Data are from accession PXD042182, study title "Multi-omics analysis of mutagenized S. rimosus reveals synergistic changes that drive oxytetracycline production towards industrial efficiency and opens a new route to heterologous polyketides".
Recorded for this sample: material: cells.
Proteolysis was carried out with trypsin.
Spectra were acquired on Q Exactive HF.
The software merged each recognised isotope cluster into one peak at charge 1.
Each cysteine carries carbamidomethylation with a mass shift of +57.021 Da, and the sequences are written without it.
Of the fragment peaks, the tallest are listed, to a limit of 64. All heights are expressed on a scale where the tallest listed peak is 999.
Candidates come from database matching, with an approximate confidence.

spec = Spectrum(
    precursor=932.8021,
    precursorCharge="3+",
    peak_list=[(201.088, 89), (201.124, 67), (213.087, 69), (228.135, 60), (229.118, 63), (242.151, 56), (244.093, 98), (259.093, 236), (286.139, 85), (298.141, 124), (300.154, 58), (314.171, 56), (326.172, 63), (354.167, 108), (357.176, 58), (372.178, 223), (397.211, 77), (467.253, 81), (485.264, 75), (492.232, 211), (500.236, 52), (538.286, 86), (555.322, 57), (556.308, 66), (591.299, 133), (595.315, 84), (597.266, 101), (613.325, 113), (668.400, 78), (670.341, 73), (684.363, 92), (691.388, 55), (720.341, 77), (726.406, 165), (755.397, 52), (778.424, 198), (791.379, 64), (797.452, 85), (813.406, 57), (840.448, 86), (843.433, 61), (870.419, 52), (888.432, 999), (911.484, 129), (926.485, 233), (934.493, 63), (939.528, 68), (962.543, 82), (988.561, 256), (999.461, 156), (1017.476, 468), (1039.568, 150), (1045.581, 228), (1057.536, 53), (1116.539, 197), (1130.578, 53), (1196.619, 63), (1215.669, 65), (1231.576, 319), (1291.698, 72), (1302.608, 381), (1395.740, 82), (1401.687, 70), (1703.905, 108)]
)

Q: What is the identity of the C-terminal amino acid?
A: K, lysine.

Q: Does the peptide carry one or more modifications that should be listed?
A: None to report.

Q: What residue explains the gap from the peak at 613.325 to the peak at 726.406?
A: The residue mass of leucine or isoleucine (L/I) is 113.084, which matches the gap of 113.081.

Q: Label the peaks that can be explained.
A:
  492.23 y4
  591.30 y5 +V
  720.34 y6 +E
  791.38 y7 +A
  888.43 y8 +P
  1017.48 y9 +E
  1116.54 y10 +V
  1231.58 y11 +D
  1302.61 y12 +A
  1401.69 y13 +V
  259.09 b2 +EE
  372.18 b3 +I
  485.26 b4 +I
  613.33 b6 +AG
  726.41 b7 +L
  926.49 b9 +AE
  1039.57 b10 +I
  1395.74 b13 +LNE
  870.42 y8-H2O
  999.46 y9-H2O
  500.24 y9-H2O 2+
  354.17 b3-H2O
  467.25 b4-H2O
  538.29 b5-H2O
  595.32 b6-H2O
  201.09 internal AE
  201.12 internal EV-CO
  228.14 internal LN
  229.12 internal EV
  242.15 internal IAG
  244.09 internal NE
  286.14 internal VAD
  298.14 internal EPA
  300.15 internal EVA
  314.17 internal LAE
  326.17 internal VEP
  357.18 internal LNE
  397.21 internal VEPA

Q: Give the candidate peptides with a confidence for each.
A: EEIIAGLAEILNEVADVEPAEVSEEK
Conf.: near certain, 99%

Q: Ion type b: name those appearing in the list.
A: b2, b3, b4, b6, b7, b9, b10 and b13.